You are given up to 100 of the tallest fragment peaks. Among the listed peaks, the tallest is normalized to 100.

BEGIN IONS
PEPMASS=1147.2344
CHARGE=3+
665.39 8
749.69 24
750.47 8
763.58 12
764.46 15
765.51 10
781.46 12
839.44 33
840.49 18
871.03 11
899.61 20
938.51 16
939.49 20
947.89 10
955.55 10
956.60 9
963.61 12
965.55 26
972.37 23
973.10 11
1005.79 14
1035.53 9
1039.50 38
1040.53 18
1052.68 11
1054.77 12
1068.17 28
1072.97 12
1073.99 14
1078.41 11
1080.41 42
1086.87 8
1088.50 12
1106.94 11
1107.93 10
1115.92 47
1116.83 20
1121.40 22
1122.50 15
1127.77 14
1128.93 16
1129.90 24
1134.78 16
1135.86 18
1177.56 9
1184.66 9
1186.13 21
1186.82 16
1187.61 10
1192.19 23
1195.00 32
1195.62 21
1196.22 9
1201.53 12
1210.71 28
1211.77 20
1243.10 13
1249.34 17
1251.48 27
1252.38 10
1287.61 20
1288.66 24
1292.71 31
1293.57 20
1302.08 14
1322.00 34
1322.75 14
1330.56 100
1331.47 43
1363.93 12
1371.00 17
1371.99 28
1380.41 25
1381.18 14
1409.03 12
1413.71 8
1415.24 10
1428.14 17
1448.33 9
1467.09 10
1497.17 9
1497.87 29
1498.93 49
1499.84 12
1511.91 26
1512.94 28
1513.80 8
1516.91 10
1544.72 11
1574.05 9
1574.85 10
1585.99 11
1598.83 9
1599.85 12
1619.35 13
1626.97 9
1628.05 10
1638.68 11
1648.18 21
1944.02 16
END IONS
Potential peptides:
1. GQPANTLVGTLSASDVDTNTPLTFTVNDTTNFK: 90%
Calculated monoisotopic mass: 3438.6791 Da
Mass error: +0.7 ppm
Explained intensity: 37%
Backbone bonds with an ion: 17 of 32
Neutral mass: 3438.681 Da
Fragment assignments: 1330.56 = y25^2+, 1115.92 = y20^2+, 1039.50 = y9, 839.44 = y7, 1195.00 = y22^2+, 1497.87 = y13, 1210.71 = b13, 1512.94 = b16 13C, 1251.48 = y23^2+ or b25^2+, 1511.91 = b16, 972.37 = b20^2+, 939.49 = b10, 1287.61 = y11, 1211.77 = b13 13C, 840.49 = y7 13C, 1040.53 = y9 13C, 938.51 = y8, 1186.82 = y10, 764.46 = b8-17, 1302.08 = y24^2+, 1127.77 = b23^2+, 781.46 = b8, 1052.68 = b11, 1628.05 = y31^2+, 1516.91 = b30^2+, 1574.05 = b31^2+, 1598.83 = y14, 1626.97 = b17, 665.39 = b7-17

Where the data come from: The study covers Bathymodiolus thermophilus and Bathymodiolus azoricus. The sample: material: gill tissue. The digest was prepared with trypsin. Low-resolution MS/MS; allow 0.5 m/z on fragment masses.